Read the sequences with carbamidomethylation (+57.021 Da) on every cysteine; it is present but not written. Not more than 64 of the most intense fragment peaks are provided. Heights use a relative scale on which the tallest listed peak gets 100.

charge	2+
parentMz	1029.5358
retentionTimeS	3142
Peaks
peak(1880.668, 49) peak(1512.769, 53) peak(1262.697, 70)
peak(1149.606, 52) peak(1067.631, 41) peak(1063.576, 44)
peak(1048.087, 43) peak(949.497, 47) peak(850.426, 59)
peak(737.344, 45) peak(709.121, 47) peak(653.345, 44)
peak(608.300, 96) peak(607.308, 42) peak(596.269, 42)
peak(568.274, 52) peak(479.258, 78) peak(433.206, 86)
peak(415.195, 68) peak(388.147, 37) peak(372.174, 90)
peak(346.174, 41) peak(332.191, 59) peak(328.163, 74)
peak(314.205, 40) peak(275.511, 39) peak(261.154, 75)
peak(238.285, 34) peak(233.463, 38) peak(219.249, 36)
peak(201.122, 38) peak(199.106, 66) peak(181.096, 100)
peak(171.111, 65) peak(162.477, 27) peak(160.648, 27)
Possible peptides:
1) VTPTFSYLSLVLEEFANK [0.99]
Mods: none
Theoretical neutral mass: 2057.0721 Da
Precursor error: -7.3 ppm
Explained intensity: 51%
Bond coverage: 10 of 17
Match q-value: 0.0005
From protein: Aromatic amino acid hydroxylase (Fjoh_1902, A5FIM7)
Location: 278-295
Neutral mass: 2057.057 Da
Cleavage: one end was not made by the enzyme
Order not fixed by the main ion series: V1-T2, P3-Y7, S9-L10, N17-K18
Fragment matches:
- b2, 201.122
- y2, 261.154
- internal LSL, 314.205
- internal PTF-H2O, 328.163
- y3, 332.191
- internal PTF, 346.174
- internal LEE, 372.174
- internal PTFS, 433.206
- y4, 479.258
- internal PTFSY, 596.269
- y5, 608.300
- y6, 737.344
- y7, 850.426
- y8, 949.497
- y10, 1149.606
- y11, 1262.697

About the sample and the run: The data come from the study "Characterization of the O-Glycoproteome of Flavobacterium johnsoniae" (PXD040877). The sample was obtained from Flavobacterium johnsoniae UW101. Cleavage enzyme: trypsin. Measurements were performed with Orbitrap Fusion Lumos as the instrument.